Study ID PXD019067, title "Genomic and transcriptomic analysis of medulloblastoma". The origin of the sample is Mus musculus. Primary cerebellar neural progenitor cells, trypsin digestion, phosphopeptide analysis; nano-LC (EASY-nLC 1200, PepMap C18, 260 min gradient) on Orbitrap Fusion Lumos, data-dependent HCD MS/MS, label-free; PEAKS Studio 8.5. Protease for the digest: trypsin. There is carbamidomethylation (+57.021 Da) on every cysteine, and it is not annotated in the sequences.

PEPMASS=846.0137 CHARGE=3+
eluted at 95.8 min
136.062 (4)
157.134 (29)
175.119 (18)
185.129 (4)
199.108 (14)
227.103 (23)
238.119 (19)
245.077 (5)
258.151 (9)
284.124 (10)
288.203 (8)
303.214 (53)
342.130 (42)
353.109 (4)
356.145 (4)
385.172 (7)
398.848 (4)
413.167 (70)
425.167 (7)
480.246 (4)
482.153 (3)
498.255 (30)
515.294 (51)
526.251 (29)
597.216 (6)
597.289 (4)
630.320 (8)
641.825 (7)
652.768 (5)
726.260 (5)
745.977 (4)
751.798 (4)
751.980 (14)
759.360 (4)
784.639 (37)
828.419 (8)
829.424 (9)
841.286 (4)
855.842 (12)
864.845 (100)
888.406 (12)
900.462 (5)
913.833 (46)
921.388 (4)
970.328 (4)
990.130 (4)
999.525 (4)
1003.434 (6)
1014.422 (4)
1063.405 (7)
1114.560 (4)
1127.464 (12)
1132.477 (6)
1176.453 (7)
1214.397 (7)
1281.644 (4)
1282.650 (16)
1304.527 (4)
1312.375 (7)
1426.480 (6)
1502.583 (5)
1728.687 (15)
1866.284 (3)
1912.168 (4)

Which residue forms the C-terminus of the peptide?
Arginine [R].

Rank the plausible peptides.
AIPEDAIPEES(+79.97)GDEDEEDPDKR (confidence 0.99)

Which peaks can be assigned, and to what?
  864.845 y15-98^2
  413.167 int(PEDA)
  303.214 y2
  515.294 y4
  913.833 y15^2
  342.130 int(PED)
  784.639 y20^3
  498.255 a5
  157.134 a2
  526.251 b5
  227.103 int(PE)
  175.119 y1
  1728.687 y15-98
  199.108 int(PE-28)
  888.406 y7
  1127.464 y20-98^2
  258.151 y4^2
  630.320 y5
  1176.453 y20^2
  1063.405 y18^2
  1132.477 y9
  1003.434 y8
  1502.583 y13-98
  652.768 y11^2
  245.077 int(ED)
  1304.527 y11
  921.388 y16-98^2
  597.289 b6
  356.145 int(PEE)
  751.798 y13-98^2
  185.129 b2
  1014.422 y18-98^2
  759.360 y6